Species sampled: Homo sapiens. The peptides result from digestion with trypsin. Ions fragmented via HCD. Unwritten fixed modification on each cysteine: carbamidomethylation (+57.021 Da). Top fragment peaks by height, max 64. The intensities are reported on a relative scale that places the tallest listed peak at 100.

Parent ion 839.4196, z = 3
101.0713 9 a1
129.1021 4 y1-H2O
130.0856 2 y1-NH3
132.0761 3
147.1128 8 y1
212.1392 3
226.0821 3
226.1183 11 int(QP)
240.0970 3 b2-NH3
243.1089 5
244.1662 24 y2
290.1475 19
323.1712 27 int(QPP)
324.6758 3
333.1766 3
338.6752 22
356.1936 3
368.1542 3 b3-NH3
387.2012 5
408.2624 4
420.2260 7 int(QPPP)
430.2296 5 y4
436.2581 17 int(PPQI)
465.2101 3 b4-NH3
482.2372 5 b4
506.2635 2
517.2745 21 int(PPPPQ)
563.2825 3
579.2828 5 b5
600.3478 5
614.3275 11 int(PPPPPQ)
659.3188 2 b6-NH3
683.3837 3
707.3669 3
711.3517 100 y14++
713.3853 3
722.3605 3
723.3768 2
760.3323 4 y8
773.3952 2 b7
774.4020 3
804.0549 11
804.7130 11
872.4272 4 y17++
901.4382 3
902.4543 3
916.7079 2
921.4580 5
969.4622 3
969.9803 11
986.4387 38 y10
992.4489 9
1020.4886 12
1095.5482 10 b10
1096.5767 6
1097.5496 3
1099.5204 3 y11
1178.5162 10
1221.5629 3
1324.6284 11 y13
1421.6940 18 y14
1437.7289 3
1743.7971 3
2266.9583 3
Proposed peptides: {"QQQPPPPPPQPPQIPEGSADGEPK": 0.90}
Mods: none; Elemental formula: C111H170N30O37; Calculated mass: 2515.2343 Da; Mass error: +1.1 ppm; Protein match: Transcription factor 20 (TCF20, Q9UGU0); Protein positions: 1553-1576; Protein's organism: Homo sapiens; Measured neutral mass: 2515.237 Da; Order not fixed by the main ion series: Q1-P4, P8-Q10, P12-Q13, P15-E16, G17-D20, G21-E22